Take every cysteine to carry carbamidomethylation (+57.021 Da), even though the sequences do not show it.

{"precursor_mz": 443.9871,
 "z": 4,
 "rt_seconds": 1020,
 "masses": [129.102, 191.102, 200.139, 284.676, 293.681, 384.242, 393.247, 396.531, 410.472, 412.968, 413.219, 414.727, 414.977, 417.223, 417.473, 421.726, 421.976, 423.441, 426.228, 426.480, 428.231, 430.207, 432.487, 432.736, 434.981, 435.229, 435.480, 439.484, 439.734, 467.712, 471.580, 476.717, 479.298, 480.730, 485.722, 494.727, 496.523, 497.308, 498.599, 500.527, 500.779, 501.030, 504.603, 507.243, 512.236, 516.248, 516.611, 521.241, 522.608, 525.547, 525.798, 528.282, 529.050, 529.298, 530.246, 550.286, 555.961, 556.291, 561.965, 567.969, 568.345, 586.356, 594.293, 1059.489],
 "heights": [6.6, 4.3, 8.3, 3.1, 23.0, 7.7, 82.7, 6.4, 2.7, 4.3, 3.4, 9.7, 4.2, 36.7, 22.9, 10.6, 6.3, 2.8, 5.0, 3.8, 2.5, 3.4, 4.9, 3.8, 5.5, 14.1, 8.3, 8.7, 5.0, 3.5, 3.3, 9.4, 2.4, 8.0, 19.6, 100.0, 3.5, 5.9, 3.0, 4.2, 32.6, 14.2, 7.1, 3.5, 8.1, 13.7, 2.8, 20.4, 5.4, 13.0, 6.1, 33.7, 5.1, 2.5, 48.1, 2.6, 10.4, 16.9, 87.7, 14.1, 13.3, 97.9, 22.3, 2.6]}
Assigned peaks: 191.102 y_2 +TA; 586.356 y_6; 293.681 y_6(2+); 393.247 y_8(2+) +AK; 516.611 y_15(3+); 430.207 b_4; 494.727 b_9(2+); 1059.489 b_10 +A; 530.246 b_10(2+); 594.293 b_11(2+) +K; 396.531 b_11(3+); 471.580 b_13(3+) +PK; 504.603 b_14(3+) +V; 528.282 b_15(3+) +A; 561.965 b_16(3+) +T; 568.345 y_6-H2O; 284.676 y_6-H2O(2+); 384.242 y_8-H2O(2+); 485.722 b_9-H2O(2+); 521.241 b_10-H2O(2+); 439.484 precursor-H2O(4+); 439.734 precursor-NH3(4+); 200.139 internal AK; 497.308 internal PKVAT
Sequence: KN[-17.0265]GFREGSEAKPKVATA 65%
Observed mass: 1771.919 Da

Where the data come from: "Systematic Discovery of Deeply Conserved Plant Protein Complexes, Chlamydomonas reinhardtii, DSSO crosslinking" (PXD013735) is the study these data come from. Taxonomy: Chlamydomonas reinhardtii. Conditions of this sample: run type: fraction series; strain: UTEX 90; material: whole-cell native extract; treatment: DSSO crosslinking (0.5 mM, 1 hour); extract: size exclusion chromatography fraction of native extract; fraction: SEC fraction 6. Cleaved with chymotrypsin. Acquired on Orbitrap Fusion Lumos with CID.